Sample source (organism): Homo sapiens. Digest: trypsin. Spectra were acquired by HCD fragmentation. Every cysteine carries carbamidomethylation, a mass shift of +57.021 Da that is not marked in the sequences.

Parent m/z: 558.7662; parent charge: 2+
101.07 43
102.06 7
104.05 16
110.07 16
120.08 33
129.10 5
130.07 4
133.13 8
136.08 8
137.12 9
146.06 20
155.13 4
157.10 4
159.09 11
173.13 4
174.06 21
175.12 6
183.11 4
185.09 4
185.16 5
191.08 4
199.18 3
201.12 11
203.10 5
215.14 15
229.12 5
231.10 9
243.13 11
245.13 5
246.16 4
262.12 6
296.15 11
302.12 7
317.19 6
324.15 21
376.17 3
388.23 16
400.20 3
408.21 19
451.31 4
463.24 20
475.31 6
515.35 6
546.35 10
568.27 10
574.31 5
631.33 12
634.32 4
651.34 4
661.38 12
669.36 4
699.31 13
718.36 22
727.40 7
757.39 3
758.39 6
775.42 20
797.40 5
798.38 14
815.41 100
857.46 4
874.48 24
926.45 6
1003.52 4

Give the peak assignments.
815.41 is y8+; 101.07 is Imm-Q; 718.36 is y7+; 174.06 is b1+; 146.06 is a1+; 463.24 is y9-H2O++; 408.21 is y8++; 388.23 is y4+; 104.05 is Imm-M; 631.33 is y6+; 159.09 is Imm-W; 302.12 is b2+; 926.45 is y9-NH3+; 175.12 is y1+; 317.19 is y3+; 797.40 is y8-H2O+; 574.31 is y5+; 185.09 is internal-PS; 246.16 is y2+; 157.10 is internal-PS-CO; 400.20 is internal-WAAA

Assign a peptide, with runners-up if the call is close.
(+42.01)-MQPSGWAAAR (99%)

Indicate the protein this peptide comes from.
Protein mono-ADP-ribosyltransferase PARP16 (PARP16, Q8N5Y8), residues 1 to 10.